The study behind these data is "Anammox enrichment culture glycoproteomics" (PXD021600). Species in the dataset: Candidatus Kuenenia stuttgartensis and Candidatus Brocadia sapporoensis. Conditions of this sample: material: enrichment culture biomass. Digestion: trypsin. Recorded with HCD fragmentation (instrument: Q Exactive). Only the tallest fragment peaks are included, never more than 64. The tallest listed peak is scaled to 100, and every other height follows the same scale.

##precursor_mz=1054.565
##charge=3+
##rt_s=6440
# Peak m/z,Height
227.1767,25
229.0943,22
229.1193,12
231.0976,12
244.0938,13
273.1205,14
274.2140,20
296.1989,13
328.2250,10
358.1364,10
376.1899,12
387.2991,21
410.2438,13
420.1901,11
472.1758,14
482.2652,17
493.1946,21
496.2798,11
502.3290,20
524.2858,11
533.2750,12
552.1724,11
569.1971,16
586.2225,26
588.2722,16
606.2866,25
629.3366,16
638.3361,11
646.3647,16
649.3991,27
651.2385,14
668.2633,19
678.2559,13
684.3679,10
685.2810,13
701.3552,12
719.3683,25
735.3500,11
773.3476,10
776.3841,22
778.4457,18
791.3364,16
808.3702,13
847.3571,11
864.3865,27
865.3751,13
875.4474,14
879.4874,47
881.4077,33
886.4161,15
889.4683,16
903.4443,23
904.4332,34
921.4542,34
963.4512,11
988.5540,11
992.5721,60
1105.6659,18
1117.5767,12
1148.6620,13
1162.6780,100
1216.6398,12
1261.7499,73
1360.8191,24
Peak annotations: none made
Possible sequences: no peptide assigned